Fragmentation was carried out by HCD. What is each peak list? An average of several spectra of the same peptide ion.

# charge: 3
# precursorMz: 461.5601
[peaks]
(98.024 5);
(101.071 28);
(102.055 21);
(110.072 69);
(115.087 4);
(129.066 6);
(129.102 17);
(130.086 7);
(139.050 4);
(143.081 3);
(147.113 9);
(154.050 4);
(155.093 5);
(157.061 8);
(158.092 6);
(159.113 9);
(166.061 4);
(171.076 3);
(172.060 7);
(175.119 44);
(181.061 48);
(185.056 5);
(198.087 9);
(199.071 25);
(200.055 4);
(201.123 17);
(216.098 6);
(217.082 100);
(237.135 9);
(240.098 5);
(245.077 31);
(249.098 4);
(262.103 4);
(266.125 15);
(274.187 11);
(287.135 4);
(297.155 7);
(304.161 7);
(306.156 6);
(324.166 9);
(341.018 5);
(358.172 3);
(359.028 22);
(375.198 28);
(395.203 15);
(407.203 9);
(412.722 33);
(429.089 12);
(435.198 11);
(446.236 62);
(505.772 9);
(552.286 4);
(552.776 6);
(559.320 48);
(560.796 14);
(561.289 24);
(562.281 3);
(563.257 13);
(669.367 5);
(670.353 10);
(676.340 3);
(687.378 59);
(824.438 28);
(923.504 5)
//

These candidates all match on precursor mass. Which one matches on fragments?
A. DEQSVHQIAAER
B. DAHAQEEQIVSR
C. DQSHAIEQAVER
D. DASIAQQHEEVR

A fits best.

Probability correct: 99%
Fragment ions:
y1: 175.12
y2: 304.16
y3: 375.20
y4: 446.24
y5: 559.32
y6: 687.38
y7: 824.44
y7^2: 412.72
y8: 923.50
y9^2: 505.77
b2: 245.08
y1-17: 158.09
y2-17: 287.14
y3-17: 358.17
y6-18: 669.37
y6-17: 670.35
y10-18^2: 560.80
y10-17^2: 561.29
a2: 217.08
AA-28 internal: 115.09
AA internal: 143.08
QS-18 internal: 198.09
QS internal: 216.10
VH internal: 237.14
HQ internal: 266.13
SVH-18 internal: 306.16
SVH internal: 324.17
imm(Q): 101.07
imm(E): 102.06
imm(H): 110.07